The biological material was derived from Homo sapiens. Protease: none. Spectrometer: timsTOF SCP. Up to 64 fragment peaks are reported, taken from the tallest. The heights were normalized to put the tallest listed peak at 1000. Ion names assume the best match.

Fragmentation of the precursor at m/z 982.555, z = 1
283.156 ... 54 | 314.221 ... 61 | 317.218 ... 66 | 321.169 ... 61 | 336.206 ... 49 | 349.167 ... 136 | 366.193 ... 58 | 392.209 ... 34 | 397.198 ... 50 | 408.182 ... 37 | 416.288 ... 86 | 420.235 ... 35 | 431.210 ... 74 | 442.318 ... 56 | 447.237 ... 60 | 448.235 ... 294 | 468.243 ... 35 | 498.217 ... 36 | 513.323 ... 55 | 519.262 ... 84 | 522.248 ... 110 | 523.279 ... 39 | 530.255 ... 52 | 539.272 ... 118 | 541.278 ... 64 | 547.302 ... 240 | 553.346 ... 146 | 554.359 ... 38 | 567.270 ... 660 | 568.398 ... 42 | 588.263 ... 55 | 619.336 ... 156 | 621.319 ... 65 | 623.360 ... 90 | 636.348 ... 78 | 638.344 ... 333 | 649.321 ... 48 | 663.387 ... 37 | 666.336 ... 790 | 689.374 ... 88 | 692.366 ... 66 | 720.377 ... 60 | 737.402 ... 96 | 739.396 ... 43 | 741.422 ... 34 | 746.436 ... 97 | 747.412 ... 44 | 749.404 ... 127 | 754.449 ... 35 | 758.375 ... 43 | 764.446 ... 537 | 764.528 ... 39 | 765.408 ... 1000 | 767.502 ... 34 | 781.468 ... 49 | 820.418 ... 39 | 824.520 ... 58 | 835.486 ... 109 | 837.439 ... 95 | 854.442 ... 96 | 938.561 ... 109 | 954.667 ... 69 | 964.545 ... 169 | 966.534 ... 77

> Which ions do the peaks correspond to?
y3 +VAK (317.22) | y4 +V (416.29) | y5 +H (553.35) | y7 +PN (764.45) | y8 +A (835.49) | b5 (567.27) | b6 +V (666.34) | b7 +V (765.41) | b6-NH3 (649.32) | a5 (539.27) | a6 (638.34) | a7 (737.40) | p-H2O (964.55) | internal HVV (336.21) | internal PNH (349.17) | internal PNHV (448.24) | internal PNHVV (547.30) | y5 M+1 (554.36)

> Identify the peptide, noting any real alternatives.
FAPNHVVAK
Estimated confidence: 0.99